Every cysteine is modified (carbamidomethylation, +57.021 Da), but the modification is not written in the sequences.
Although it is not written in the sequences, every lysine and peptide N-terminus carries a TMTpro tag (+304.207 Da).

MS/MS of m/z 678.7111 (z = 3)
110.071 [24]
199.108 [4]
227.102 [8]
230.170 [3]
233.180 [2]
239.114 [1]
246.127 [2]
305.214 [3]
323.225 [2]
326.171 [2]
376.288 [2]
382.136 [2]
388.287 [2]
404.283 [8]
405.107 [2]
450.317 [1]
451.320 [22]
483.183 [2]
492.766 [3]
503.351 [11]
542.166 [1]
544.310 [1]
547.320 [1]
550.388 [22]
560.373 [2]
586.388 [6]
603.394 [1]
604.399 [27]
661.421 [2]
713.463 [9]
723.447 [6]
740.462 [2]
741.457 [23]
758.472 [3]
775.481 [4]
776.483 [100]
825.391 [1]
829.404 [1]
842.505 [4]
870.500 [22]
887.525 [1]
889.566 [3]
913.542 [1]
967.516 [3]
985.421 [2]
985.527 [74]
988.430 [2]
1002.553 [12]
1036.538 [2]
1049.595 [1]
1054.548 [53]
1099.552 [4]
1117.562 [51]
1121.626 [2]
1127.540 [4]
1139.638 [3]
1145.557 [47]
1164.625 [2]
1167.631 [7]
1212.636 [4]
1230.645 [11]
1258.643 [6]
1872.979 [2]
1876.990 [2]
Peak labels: y1 +K = 451.320, y2 +V = 550.388, y4 +PE = 776.483, y5 +I = 889.566, y6 +C = 1049.595, y7 +D = 1164.625, b1 +V = 404.283, b2 +V = 503.351, b3 +T = 604.399, b4 +H = 741.457, b5 +E = 870.500, b6 +D = 985.527, b7 +C = 1145.557, b8 +I = 1258.643, y3-H2O = 661.421, y4-H2O = 758.472, b3-H2O = 586.388, b4-H2O = 723.447, b6-H2O = 967.516, b7-H2O = 1127.540, a1 = 376.288, a4 = 713.463, a5 = 842.505, a7 = 1117.562, a8 = 1230.645, internal PE-CO = 199.108, internal PE = 227.102, internal TH = 239.114, internal PEV = 326.171, internal HED = 382.136, internal EDC = 405.107, internal THED = 483.183, internal HEDC = 542.166, Imm-H = 110.071, intact tag = 305.214
Candidate: VVTHEDCIPEVK [confident]
Mods: only the fixed ones | Calculated monoisotopic mass: 2033.1113 Da | Backbone bonds with an ion: 10 of 11 | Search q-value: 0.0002 | Source protein: Inositol 1,4,5-trisphosphate-gated calcium channel ITPR1 (Itpr1, P29994) | Position in protein: 1409-1420 | Species: Rattus norvegicus | Residues whose order the peaks leave open: P9-E10

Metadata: The sample comes from Rattus norvegicus. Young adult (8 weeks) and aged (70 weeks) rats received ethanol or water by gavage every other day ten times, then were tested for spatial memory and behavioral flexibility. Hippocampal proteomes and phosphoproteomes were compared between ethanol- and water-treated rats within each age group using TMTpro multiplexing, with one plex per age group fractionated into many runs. Sample details: material: hippocampus; time: aged (70 weeks old at start); tmt mix: ethanol gavage and water gavage rats; fraction: 20. Proteins were digested with trypsin. Data acquired on Q Exactive HF.